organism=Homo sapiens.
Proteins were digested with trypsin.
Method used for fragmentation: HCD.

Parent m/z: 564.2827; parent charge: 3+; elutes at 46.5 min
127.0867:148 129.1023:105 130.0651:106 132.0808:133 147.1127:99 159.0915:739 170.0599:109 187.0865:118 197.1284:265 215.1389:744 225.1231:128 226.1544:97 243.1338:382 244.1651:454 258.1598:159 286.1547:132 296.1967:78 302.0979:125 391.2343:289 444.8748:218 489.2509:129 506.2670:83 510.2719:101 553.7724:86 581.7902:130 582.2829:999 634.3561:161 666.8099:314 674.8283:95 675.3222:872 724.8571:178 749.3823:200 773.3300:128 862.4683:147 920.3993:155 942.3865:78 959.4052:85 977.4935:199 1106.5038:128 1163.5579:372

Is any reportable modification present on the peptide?
The answer is yes: deamidation on N11.

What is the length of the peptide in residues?
It contains 14 residues.

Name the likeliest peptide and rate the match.
ELVWGEDLDKN[Deamidated]FPK
Match probability: 99%

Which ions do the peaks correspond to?
147.1127 → y1 +K
244.1651 → y2 +P
391.2343 → y3 +F
634.3561 → y5 +KN[Deamidated]
749.3823 → y6 +D
862.4683 → y7 +L
977.4935 → y8 +D
489.2509 → y8 2+
553.7724 → y9 2+ +E
1163.5579 → y10 +G
582.2829 → y10 2+
675.3222 → y11 2+ +W
724.8571 → y12 2+ +V
243.1338 → b2 +EL
129.1023 → y1-H2O
226.1544 → y2-H2O
666.8099 → y11-NH3 2+
225.1231 → b2-H2O
510.2719 → b4-H2O
215.1389 → a2
258.1598 → internal-VW-CO
286.1547 → internal-VW
302.0979 → internal-GED
159.0915 → imm. W

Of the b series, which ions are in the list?
b2.

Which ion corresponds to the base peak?
The ion y10 2+ accounts for m/z 582.2829: the last 10 residues (GEDLDKNFPK), charge 2+.

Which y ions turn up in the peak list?
y1, y2, y3, y5, y6, y7, y8, y9, y10, y11 and y12.

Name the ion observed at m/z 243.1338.
At m/z 243.1338: b2, corresponding to the first 2 residues (EL), charge 1+.